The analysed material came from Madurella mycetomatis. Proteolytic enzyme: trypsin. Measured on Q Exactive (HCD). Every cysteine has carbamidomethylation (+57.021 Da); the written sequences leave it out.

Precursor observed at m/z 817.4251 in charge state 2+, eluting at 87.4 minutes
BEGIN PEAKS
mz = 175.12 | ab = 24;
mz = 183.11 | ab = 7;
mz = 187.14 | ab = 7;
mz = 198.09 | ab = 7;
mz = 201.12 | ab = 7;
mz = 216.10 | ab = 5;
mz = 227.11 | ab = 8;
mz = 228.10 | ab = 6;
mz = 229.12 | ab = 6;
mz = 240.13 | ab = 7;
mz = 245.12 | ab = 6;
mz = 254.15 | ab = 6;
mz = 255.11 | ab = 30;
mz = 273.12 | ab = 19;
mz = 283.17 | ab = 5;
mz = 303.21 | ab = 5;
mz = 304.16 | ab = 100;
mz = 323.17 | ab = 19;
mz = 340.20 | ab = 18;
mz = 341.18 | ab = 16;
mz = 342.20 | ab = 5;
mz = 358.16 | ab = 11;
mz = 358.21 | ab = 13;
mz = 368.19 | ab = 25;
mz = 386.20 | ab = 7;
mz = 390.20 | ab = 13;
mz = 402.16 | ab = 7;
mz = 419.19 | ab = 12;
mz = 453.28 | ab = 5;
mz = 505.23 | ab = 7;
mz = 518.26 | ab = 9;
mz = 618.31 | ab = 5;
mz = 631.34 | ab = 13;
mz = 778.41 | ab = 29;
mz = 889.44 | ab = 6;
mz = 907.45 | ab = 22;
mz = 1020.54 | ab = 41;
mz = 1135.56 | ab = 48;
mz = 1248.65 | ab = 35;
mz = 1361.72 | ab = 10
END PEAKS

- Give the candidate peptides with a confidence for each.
  GGGTLLDLEFLVDER (confident)

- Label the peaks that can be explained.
  175.12 y1 | 304.16 y2 | 419.19 y3 | 518.26 y4 | 631.34 y5 | 778.41 y6 | 907.45 y7 | 1020.54 y8 | 1135.56 y9 | 1248.65 y10 | 1361.72 y11 | 273.12 b4 | 386.20 b5 | 402.16 y3-NH3 | 889.44 y7-H2O | 255.11 b4-H2O | 368.19 b5-H2O | 245.12 a4 | 358.21 a5 | 198.09 internal GGT-H2O | 201.12 internal LD-CO | 216.10 internal GGT | 229.12 internal LD | 342.20 internal LLD | 358.16 internal DLE | 390.20 internal LEF | 505.23 internal DLEF

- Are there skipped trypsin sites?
  No missed cleavages.

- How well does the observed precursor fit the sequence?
  Theoretical m/z 817.4252; mass error -0.2 ppm.